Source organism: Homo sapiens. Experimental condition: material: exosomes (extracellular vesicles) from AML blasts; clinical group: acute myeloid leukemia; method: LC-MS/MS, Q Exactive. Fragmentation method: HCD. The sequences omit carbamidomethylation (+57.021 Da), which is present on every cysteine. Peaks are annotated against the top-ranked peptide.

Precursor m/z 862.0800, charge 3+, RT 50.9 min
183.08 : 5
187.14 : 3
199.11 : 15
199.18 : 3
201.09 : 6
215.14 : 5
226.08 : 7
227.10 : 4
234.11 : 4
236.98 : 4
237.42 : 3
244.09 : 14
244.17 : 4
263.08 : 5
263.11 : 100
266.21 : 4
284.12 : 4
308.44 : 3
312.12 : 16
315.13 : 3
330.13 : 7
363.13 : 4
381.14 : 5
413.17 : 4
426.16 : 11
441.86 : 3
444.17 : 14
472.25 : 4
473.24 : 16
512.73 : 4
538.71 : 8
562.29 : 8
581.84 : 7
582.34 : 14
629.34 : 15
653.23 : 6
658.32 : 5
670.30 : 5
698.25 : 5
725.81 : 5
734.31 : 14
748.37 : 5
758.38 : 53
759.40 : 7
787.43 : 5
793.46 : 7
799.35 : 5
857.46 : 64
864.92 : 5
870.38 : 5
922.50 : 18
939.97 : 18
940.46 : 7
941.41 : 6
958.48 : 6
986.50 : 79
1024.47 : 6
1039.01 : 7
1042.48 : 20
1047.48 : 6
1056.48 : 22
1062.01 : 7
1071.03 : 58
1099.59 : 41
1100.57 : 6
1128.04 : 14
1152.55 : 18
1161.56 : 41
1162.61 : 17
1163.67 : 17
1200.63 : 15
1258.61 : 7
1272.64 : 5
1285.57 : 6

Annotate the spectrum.
m/z 263.11: y2 +PM(+15.99)
m/z 473.24: y4 +PL
m/z 629.34: y5 +R
m/z 758.38: y6 +E
m/z 857.46: y7 +V
m/z 986.50: y8 +E
m/z 1099.59: y9 +L
m/z 1200.63: y10 +T
m/z 1071.03: y19 2+
m/z 1128.04: y20 2+ +N
m/z 201.09: b2 +EA
m/z 330.13: b3 +E
m/z 444.17: b4 +N
m/z 1056.48: b19 2+
m/z 1161.56: b21 2+ +PL
m/z 199.11: y2-CH4SO
m/z 793.46: y7-CH4SO
m/z 922.50: y8-CH4SO
m/z 1062.01: y19-H2O 2+
m/z 183.08: b2-H2O
m/z 312.12: b3-H2O
m/z 426.16: b4-H2O
m/z 653.23: b6-NH3
m/z 734.31: b14-H2O 2+
m/z 1047.48: b19-H2O 2+
m/z 1152.55: b21-H2O 2+
m/z 187.14: int. TL-CO
m/z 215.14: int. TL
m/z 226.08: int. EN-H2O
m/z 227.10: int. PE
m/z 244.09: int. EN
m/z 284.12: int. PEG
m/z 315.13: int. AEN
m/z 413.17: int. PEGE

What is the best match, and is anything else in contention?
EAENPEGEEKEAATLEVERPLPM(+15.99)
Match confidence: 99%
Other candidates: -

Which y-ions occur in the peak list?
y2, y4, y5, y6, y7, y8, y9, y10, y19 and y20.

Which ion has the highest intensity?
m/z 263.11 is due to y2, that is, the last 2 residues (PM), charge 1+.

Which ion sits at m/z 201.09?
The m/z 201.09 peak is b2, meaning the first 2 residues (EA), charge 1+.